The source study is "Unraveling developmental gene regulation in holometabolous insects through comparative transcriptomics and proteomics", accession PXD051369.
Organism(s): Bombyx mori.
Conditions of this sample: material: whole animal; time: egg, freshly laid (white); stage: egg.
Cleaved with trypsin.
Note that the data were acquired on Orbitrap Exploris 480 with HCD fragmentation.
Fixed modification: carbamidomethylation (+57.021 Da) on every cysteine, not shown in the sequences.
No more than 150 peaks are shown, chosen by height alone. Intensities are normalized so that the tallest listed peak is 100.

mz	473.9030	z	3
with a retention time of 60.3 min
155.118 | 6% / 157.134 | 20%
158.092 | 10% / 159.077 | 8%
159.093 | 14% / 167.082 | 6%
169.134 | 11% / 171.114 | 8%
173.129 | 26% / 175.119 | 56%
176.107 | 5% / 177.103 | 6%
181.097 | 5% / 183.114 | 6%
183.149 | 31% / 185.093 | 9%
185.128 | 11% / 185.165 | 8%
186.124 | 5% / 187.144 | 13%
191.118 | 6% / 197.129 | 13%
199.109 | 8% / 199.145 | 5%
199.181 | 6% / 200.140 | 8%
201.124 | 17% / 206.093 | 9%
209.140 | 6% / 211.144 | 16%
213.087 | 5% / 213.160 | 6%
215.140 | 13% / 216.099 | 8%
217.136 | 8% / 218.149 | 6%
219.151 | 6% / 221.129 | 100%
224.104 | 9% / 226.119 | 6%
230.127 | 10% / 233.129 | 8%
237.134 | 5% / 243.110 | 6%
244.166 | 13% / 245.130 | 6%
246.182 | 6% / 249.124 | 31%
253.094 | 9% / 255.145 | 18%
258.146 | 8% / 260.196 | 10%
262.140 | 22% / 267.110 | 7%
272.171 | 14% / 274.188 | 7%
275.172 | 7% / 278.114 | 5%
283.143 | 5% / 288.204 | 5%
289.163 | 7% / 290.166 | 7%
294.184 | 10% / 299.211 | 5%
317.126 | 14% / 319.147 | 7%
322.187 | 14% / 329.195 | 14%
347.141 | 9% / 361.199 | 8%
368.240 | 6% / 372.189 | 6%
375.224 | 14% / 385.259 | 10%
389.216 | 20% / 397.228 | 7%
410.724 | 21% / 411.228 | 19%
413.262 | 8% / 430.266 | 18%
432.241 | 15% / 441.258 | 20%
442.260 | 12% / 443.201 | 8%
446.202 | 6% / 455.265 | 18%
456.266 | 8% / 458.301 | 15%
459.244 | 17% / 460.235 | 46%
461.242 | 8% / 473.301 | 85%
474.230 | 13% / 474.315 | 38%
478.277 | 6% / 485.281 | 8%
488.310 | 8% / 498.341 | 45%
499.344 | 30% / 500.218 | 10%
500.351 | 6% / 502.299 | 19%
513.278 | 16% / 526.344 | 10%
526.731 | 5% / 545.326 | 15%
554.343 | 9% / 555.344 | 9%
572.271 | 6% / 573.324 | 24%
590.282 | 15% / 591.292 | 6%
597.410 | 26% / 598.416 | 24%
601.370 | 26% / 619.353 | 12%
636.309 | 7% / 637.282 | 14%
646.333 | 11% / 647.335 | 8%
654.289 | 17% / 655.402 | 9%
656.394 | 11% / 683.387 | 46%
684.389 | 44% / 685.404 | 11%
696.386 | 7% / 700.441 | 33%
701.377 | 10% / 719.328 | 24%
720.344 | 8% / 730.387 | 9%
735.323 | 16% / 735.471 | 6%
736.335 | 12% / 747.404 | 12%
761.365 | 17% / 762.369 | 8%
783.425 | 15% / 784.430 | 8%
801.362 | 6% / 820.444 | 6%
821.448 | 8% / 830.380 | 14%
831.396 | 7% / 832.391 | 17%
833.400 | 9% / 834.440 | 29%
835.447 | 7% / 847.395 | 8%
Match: RATMLQEMHFR (99%)
Modifications: none; Molecular formula: C60H98N20O16S2; Mass error: -2.8 ppm; Observed mass: 1418.687 Da
Peak assignments: [(175.119, "y1"), (460.235, "b4"), (719.328, "y5"), (573.324, "b5"), (459.244, "y3"), (590.282, "y4"), (545.326, "a5"), (432.241, "a4"), (329.195, "b3"), (322.187, "y2"), (230.127, "y3(2+)"), (158.092, "y1-NH3"), (701.377, "b6"), (847.395, "y6"), (461.242, "b4 iso1"), (443.201, "b4-NH3")]
Probable second peptide in the scan: TFVVINQK/2 at m/z 474.78, with b2 249.124, y2 275.172, y3 389.216, y4 502.299, y5 601.370, y6 700.441